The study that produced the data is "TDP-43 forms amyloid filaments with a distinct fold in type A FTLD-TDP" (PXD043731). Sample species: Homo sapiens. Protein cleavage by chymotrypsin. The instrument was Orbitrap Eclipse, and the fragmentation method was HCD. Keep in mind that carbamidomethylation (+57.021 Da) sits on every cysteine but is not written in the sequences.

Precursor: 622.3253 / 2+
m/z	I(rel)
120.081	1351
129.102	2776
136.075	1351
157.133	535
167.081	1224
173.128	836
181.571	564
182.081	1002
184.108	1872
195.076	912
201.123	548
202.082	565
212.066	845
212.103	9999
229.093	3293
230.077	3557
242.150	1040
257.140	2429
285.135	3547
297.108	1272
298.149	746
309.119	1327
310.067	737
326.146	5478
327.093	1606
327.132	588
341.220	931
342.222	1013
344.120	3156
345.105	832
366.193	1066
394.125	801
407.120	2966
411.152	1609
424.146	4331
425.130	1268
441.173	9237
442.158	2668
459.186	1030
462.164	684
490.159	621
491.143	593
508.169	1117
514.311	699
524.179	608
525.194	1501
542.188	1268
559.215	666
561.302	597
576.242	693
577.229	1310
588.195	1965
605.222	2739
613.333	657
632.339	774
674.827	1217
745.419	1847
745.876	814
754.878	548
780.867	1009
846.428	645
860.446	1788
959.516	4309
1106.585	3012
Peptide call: HFVDLAGSERL, 99%
Elemental formula: C55H86N16O17; Monoisotopic mass: 1242.6357 Da; Error: +0.3 ppm; Intensity explained: 18%; Bonds covered: 6 of 10; Precursor neutral mass: 1242.636 Da
Ion assignments:
m/z 120.081: immonium F
m/z 257.140: a2
m/z 285.135: b2
m/z 366.193: b3-18
m/z 561.302: y5
m/z 632.339: y6
m/z 745.419: y7
m/z 860.446: y8
m/z 959.516: y9
m/z 1106.585: y10